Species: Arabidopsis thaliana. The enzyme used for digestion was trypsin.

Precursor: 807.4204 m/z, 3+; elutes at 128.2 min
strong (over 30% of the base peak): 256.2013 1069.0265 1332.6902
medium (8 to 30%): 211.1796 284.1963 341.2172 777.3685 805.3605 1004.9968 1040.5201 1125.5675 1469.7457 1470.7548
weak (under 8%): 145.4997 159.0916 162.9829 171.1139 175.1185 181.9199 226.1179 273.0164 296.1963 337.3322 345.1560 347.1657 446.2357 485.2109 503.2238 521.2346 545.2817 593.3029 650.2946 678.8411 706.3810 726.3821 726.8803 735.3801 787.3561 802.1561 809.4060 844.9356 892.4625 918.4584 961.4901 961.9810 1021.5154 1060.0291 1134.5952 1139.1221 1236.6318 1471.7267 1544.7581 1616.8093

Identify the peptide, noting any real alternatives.
[+57.0215]-LIGASSFAFHPTLEWIFVGDR - 85%

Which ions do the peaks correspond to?
159.0916 -> imm W, 171.1139 -> b1, 175.1185 -> y1, 256.2013 -> a2, 284.1963 -> b2, 341.2172 -> b3, 347.1657 -> y3, 446.2357 -> y4, 593.3029 -> y5, 706.3810 -> y6, 726.3821 -> y12-H2O^2, 726.8803 -> y12-H2O^2 isotope, 735.3801 -> y12^2, 892.4625 -> y7, 961.4901 -> y16^2, 1004.9968 -> y17^2, 1021.5154 -> y8, 1040.5201 -> y18^2, 1060.0291 -> y19-H2O^2, 1069.0265 -> y19^2, 1125.5675 -> y20^2, 1134.5952 -> y9, 1332.6902 -> y11, 1469.7457 -> y12, 1470.7548 -> y12 isotope, 1616.8093 -> y13

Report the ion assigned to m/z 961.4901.
That's y16^2 at m/z 961.4901, in other words the last 16 residues (SFAFHPTLEWIFVGDR), charge 2+.

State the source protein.
Transducin/WD40 repeat-like superfamily protein (TWD40-1, F4J0P2), residues 202 to 222; it is shared, with other genes numbering 5.

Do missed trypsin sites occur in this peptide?
No site was missed.